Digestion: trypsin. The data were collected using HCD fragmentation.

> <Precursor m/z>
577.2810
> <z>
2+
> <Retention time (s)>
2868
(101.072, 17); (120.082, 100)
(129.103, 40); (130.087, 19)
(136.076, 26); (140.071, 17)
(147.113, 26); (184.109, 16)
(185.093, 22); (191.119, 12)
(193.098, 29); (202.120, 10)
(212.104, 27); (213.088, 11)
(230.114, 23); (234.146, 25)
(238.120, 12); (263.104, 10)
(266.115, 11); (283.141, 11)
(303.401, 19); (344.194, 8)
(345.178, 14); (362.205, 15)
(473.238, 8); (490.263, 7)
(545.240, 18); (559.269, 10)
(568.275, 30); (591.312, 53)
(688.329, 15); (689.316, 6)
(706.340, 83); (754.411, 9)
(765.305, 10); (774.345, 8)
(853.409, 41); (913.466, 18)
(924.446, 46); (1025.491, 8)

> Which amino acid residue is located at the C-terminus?
K, lysine.

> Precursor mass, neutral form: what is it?
1152.547 Da, where the mass equals 2 times (m/z − 1.00728).

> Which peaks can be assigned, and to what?
147.113,y1
234.146,y2
362.205,y3
490.263,y4
591.312,y5
706.340,y6
853.409,y7
924.446,y8
1025.491,y9
230.114,b2
129.103,y1-H2O
130.087,y1-NH3
344.194,y3-H2O
345.178,y3-NH3
473.238,y4-NH3
688.329,y6-H2O
689.316,y6-NH3
212.104,b2-H2O
213.088,b2-NH3
283.141,b3-H2O
545.240,b5-H2O
774.345,b7-H2O
101.072,a1
202.120,a2
568.275,precursor-H2O++
263.104,internal FD
120.082,immonium F

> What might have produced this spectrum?
QTAFDTQQSK
How sure: confident, 99%

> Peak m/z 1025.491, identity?
That peak, m/z 1025.491, is y9: the last 9 residues (TAFDTQQSK), charge 1+.